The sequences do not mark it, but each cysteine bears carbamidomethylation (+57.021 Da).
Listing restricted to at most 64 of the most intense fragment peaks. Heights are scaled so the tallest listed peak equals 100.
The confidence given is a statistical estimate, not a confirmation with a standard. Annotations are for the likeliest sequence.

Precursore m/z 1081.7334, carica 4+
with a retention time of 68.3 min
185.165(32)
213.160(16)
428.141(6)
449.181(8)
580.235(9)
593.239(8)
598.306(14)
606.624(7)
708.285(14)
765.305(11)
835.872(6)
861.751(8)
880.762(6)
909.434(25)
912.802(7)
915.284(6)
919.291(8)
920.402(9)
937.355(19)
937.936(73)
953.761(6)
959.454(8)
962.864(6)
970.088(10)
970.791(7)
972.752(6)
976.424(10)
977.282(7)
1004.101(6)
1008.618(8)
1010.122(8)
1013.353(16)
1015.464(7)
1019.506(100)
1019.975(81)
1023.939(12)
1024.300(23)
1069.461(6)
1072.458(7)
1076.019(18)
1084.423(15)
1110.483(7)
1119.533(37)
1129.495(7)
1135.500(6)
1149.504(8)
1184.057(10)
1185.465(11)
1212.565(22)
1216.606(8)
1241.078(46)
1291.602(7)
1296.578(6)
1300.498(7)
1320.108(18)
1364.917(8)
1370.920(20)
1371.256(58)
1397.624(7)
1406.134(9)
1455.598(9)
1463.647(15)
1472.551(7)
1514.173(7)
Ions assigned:
185.165 a2
213.160 b2
598.306 y5
606.624 y15+++
708.285 int PGFM(ox)MQ
909.434 y15++
937.936 y16++
1076.019 y18++
1119.533 y19++
1149.504 b11
1184.057 y20++
1212.565 y21++
1216.606 y10
1241.078 y22++
1291.602 y23++
1296.578 b12
1320.108 y24++
1370.920 y38+++
1371.256 y38+++ 13C
1397.624 b13
1406.134 y26++
1463.647 y27++
1514.173 y28++
Assignment: VIPGFM(ox)MQGGDFTN(deam)GDGTGGESIYGPQFNDEKFVDQHTGR with an M+1 precursor
Confidence: highly likely, 90%
Chemical formula: C187H272N50O65S2
Share of listed intensity explained: 48%
Protein: peptidylprolyl isomerase (TGME49_283850, S8F548)
Position in protein: 391-430
Protein's organism: Toxoplasma gondii
Measured neutral mass: 4322.904 Da (M+1 peak)

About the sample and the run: The specimen is from Toxoplasma gondii ME49. Experimental condition: extract: streptavidin enrichment of biotinylated proteins, in-gel tryptic digest. Protease used: trypsin.